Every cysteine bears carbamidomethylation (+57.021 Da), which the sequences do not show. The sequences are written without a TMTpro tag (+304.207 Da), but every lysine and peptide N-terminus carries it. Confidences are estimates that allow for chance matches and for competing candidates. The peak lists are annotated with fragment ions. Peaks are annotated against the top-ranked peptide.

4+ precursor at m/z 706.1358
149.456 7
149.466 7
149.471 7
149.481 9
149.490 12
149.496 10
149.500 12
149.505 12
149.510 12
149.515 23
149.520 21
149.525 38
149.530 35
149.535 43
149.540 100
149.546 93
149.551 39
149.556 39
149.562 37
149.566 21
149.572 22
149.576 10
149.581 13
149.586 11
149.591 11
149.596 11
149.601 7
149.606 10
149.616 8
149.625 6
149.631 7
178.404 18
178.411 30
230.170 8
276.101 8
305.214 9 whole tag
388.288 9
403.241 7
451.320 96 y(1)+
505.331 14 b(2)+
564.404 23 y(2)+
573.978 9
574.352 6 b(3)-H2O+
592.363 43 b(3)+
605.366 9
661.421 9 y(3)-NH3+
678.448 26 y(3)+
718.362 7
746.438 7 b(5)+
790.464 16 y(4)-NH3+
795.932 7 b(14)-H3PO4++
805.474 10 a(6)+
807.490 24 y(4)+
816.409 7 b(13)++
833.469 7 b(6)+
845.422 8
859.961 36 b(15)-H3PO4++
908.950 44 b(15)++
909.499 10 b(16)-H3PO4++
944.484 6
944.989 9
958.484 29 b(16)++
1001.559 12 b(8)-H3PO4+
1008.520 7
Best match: TVSPGSVS[Phospho]PIHGQGQVVENLK
Confidence: likely, 80%
Next best: TVSPGS[Phospho]VSPIHGQGQVVENLK (long shot, 5%)

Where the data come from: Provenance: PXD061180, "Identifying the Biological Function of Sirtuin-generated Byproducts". Sample origin: Homo sapiens. Recorded for this sample: strain: HCT116; material: cell lysate; extract: soluble fraction after 48-58 °C heat gradient; multiplexed treatments: water control, O-acetyl-ADP-ribose, ADP-ribose, nicotinamide, NAD, AMP (1 mM each). Proteins were subjected to digestion with trypsin. Tandem mass spectra were obtained on Orbitrap Fusion Lumos by means of HCD fragmentation.